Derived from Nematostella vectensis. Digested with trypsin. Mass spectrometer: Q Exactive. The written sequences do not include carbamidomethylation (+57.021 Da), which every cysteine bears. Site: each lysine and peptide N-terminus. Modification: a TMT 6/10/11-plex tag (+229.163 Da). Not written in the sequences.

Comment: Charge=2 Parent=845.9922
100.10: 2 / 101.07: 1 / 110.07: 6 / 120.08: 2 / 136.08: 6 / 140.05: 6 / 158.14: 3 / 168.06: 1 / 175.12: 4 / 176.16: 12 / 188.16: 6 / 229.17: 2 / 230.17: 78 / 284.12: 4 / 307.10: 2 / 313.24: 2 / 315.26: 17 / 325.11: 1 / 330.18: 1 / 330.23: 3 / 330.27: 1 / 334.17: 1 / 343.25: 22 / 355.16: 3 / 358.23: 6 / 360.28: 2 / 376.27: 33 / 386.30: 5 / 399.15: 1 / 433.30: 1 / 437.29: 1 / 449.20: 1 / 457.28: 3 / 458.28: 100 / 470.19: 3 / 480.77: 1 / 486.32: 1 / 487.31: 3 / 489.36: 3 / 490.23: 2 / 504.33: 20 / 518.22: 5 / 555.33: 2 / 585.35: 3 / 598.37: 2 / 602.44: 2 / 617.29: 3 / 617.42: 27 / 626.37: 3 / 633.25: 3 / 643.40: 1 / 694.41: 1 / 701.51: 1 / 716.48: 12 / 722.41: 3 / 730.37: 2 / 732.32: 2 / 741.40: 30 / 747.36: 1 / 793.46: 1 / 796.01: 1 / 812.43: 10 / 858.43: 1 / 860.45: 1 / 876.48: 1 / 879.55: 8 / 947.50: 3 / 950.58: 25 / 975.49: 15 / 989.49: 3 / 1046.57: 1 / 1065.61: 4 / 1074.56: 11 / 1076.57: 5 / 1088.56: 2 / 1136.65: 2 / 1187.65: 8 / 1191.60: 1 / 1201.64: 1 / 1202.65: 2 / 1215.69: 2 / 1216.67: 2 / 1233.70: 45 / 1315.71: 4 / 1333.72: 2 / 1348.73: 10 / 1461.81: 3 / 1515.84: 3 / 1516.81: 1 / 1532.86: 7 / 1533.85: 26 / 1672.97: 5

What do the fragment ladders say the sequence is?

Charge 2+ and m/z 845.9922 put the neutral mass of the precursor at 1689.970 Da.

Series: y; read from: C-terminus; start: water plus a proton (19.018):
y1 376.27: +357.25 = K(+229.16)
y2 504.33: +128.06 = Q
y3 617.42: +113.09 = L/I
y4 716.48: +99.06 = V
y5 879.55: +163.07 = Y
y6 950.58: +71.03 = A
y7 1065.61: +115.03 = D
y8 1136.65: +71.04 = A
y9 1233.70: +97.05 = P
y10 1348.73: +115.03 = D
Delta mass, final y ion to intact peptide (MH+): 342.25 = L/I with the terminal +229.16

b ladder from the N-terminus, baseline proton = 1.007:
b1 343.25: +342.24 = L/I with the terminal +229.16
b2 458.28: +115.03 = D
b3 555.33: +97.05 = P
b4 626.37: +71.04 = A
b5 741.40: +115.03 = D
b6 812.43: +71.03 = A
b7 975.49: +163.06 = Y
b8 1074.56: +99.07 = V
b9 1187.65: +113.09 = L/I
b10 1315.71: +128.06 = Q
Beyond the last b ion, up to the whole peptide (MH+, less water): 357.26 = K(+229.16)

Sequence matched: IDPADAYVLQK (theoretical mass 1689.971 Da). These steps cannot tell L from I.

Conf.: 0.99
Interpreted peaks:
376.27: y(1)
504.33: y(2)
617.42: y(3)
716.48: y(4)
879.55: y(5)
950.58: y(6)
1065.61: y(7)
1136.65: y(8)
1233.70: y(9)
1348.73: y(10)
343.25: b(1)
458.28: b(2)
555.33: b(3)
626.37: b(4)
741.40: b(5)
812.43: b(6)
975.49: b(7)
1074.56: b(8)
1187.65: b(9)
1315.71: b(10)
486.32: y(2)-H2O
487.31: y(2)-NH3
1215.69: y(9)-H2O
1216.67: y(9)-NH3
315.26: a(1)
598.37: a(4)
947.50: a(7)
1046.57: a(8)
284.12: int. DPA
334.17: int. AYV
355.16: int. PADA
399.15: int. DPAD
449.20: int. DAYV
518.22: int. PADAY
617.29: int. PADAYV
101.07: imm. Q
136.08: imm. Y
230.17: tag ion